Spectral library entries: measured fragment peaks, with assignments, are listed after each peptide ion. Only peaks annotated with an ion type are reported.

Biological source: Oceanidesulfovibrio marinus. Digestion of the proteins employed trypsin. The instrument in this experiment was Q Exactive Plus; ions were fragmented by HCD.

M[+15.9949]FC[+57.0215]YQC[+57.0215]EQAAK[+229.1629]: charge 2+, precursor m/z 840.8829
{133.0427, 21} imm. C(cam)
{230.1699, 24} intact tag
{267.1156, 46} a2
{295.1101, 45} b2
{296.1035, 14} int C[+57.0215]Y-CO
{324.0992, 10} int C[+57.0215]Y
{376.2745, 100} y1
{391.1426, 27} b3-CH4SO
{447.3118, 68} y2
{452.1592, 16} int C[+57.0215]YQ
{455.1404, 84} b3
{518.3487, 63} y3
{629.3815, 10} y4-NH3
{646.4070, 37} y4
{775.4512, 32} y5
{935.4813, 66} y6
{1046.5100, 17} y7-NH3
{1063.5386, 29} y7
{1226.6024, 26} y8
{1386.6293, 11} y9
Posterior probability: 0.90

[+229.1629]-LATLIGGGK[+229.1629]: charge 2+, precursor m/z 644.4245
{230.1699, 100} intact tag
{315.2587, 21} a1
{343.2535, 37} b1
{358.2646, 25} y1-H2O
{376.2748, 40} y1
{414.2910, 32} b2
{490.3200, 12} y3
{515.3377, 29} b3
{547.3394, 57} y4
{600.4265, 7} a4
{610.4087, 7} b4-H2O
{628.4223, 31} b4
{635.4196, 16} precursor-H2O^2
{635.9116, 6} precursor-NH3^2
{660.4233, 36} y5
{741.5061, 30} b5
{773.5080, 14} y6
{798.5229, 7} b6
{874.5557, 22} y7
{945.5927, 27} y8
Posterior probability: 0.99

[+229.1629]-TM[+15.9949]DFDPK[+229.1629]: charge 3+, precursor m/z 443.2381
{120.0809, 89} imm. F
{230.1699, 69} intact tag
{237.1676, 53} y2^2
{376.2751, 63} y1
{473.3277, 100} y2
{478.2525, 15} b2
{529.2812, 26} b3-CH4SO
{593.2792, 44} b3
Posterior probability: 0.95

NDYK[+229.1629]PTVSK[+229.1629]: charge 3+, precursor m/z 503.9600
{136.0753, 40} imm. Y
{202.0817, 13} a2
{230.0765, 26} b2
{230.1696, 100} intact tag
{376.2744, 42} y1
{463.3061, 49} y2
{562.3746, 24} y3
{750.3972, 13} b4
{760.4744, 48} y5
Posterior probability: 0.99

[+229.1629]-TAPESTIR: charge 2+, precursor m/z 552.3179
{158.0921, 17} y1-NH3
{175.1187, 100} y1
{230.1698, 49} intact tag
{271.1757, 11} y2-NH3
{288.2022, 10} y2
{331.2169, 16} b1
{402.2548, 20} b2
{476.2814, 22} y4
{543.3133, 17} precursor-H2O^2
{628.3505, 21} b4
{702.3772, 15} y6
{715.3807, 7} b5
{773.4128, 11} y7
{798.4175, 8} b6-H2O
{816.4285, 20} b6
Posterior probability: 0.99